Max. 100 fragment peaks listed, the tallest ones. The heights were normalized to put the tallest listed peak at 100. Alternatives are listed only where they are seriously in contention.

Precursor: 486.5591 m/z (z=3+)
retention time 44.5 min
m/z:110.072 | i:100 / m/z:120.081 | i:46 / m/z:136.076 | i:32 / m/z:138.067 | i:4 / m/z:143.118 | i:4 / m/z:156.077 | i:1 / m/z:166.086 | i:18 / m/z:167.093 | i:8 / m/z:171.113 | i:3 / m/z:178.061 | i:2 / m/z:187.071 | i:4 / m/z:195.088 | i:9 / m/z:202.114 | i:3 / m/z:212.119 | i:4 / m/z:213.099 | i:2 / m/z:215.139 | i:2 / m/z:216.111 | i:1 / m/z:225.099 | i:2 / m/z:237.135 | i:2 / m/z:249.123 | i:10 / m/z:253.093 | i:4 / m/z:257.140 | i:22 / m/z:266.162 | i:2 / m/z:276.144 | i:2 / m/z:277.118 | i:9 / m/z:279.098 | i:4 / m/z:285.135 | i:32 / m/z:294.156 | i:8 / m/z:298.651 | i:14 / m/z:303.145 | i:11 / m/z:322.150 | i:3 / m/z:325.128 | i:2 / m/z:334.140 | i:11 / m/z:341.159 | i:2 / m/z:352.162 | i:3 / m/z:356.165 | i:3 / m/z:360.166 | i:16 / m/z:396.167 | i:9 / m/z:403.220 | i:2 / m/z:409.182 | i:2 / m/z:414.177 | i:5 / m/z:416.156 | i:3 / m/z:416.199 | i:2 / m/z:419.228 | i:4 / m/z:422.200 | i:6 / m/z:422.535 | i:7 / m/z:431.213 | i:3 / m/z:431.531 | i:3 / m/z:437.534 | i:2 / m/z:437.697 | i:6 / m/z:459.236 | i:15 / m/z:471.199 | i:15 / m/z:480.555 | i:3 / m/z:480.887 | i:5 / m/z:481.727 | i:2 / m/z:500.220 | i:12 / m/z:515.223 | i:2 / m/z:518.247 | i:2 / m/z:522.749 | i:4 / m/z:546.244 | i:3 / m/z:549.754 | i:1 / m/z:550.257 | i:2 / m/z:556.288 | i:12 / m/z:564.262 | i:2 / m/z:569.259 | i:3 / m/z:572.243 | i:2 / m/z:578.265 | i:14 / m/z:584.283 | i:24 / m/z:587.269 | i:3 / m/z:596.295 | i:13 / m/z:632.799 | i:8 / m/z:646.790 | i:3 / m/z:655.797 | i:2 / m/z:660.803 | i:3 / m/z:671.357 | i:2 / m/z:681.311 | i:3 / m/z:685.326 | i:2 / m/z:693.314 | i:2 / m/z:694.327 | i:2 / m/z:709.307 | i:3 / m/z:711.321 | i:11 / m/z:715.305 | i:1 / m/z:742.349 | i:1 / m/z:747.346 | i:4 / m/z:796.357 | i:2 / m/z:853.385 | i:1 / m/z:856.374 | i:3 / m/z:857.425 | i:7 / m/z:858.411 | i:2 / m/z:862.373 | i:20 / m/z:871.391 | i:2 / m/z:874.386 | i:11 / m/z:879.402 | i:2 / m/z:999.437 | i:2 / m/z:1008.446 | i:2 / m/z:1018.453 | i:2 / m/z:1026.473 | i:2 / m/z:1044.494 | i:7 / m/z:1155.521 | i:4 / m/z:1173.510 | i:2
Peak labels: 110.07: immonium H; 120.08: immonium F; 136.08: immonium Y; 143.12: internal-GI-CO; 166.09: y1; 167.09: internal-GH-CO; 171.11: internal-GI; 187.07: internal-EG; 195.09: internal-GH; 225.10: internal-DH-CO; 237.14: internal-HV; 249.12: internal-FE-CO; 253.09: internal-DH; 257.14: a2; 277.12: internal-FE; 279.10: internal-YD; 285.14: b2; 294.16: internal-HVG; 298.65: y5(2+); 303.15: y2; 334.14: internal-FEG; 352.16: internal-DHV; 356.17: y6(2+); 360.17: y3; 396.17: b3-H2O; 409.18: internal-DHVG; 414.18: b3; 416.16: internal-YDH; 431.21: internal-HVGH; 437.70: y7(2+); 459.24: y4; 471.20: b4; 480.56: parent-H2O(3+); 480.89: parent-NH3(3+); 500.22: b8(2+); 515.22: internal-YDHV; 522.75: y9(2+); 549.75: b9(2+); 556.29: a5; 569.26: b10-H2O(2+); 578.27: b10(2+); 584.28: b5; 587.27: y10(2+); 596.30: y5; 646.79: b11(2+); 660.80: y11(2+); 693.31: y6-H2O; 711.32: y6; 747.35: b6; 856.37: y7-H2O; 862.37: b7; 874.39: y7; 999.44: b8; 1026.47: y9-H2O; 1044.49: y9; 1155.52: b10
Proposed peptides:
1. HFEGIYDHVGHF (0.99)
Modified residues: none
Formula: C69H88N18O18
Calculated monoisotopic mass: 1456.6524 Da
Cleavages seen: 11 of 11
Protein: Solute carrier family 22 member 16 (SLC22A16, Q86VW1)
Observed mass: 1456.655 Da
Residues the ladder does not order: none

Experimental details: Organism of origin: Homo sapiens. Fragmentation method: HCD.